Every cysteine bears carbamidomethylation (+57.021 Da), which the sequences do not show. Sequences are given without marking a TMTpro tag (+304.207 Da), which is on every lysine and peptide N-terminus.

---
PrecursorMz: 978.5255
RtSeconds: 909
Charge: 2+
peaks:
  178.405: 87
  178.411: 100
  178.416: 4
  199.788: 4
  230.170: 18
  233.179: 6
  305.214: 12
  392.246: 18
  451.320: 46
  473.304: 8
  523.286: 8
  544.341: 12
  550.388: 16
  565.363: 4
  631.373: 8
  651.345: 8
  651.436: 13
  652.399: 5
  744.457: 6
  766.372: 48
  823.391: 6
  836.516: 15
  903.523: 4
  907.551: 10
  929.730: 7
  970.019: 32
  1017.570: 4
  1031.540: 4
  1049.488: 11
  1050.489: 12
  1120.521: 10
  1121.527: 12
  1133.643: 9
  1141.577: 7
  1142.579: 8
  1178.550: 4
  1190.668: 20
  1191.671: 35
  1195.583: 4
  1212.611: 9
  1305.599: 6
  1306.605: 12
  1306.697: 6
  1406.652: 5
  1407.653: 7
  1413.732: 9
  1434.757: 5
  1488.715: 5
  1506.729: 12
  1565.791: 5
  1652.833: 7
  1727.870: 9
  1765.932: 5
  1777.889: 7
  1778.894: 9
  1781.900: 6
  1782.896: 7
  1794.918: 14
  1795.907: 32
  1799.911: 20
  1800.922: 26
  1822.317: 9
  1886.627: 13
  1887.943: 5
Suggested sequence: SMQDGPEAGQTVK (confident)
Modified residues: only the fixed ones | Calculated monoisotopic mass: 1955.0279 Da | Precursor mass error: +4.4 ppm | Share of listed intensity explained: 33% | Backbone bonds with an ion: 10 of 12 | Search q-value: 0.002 | Source protein: Bis(5'-adenosyl)-triphosphatase (FHIT, P49789) | Position in protein: 81-93 | Taxon: Homo sapiens | Termini: one end was not made by the enzyme
Ions assigned: {"305.21": "cleaved tag", "392.25": "b1", "451.32": "y1", "523.29": "b2", "550.39": "y2", "651.35": "b3", "651.44": "y3", "766.37": "b4", "823.39": "b5", "836.52": "y5", "907.55": "y6", "1049.49": "b7", "1050.49": "b7 13C", "1120.52": "b8", "1121.53": "b8 13C", "1133.64": "y8", "1190.67": "y9", "1305.60": "b10", "1406.65": "b11", "1407.65": "b11 13C"}

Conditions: Organism: Homo sapiens. Sample details: strain: HCT116; material: cell lysate; extract: soluble fraction after 48-58 °C heat gradient; multiplexed treatments: water control, O-acetyl-ADP-ribose, ADP-ribose, nicotinamide, NAD, AMP (1 mM each). The proteins underwent trypsin digestion. MS instrument: Orbitrap Fusion Lumos | fragmentation: HCD.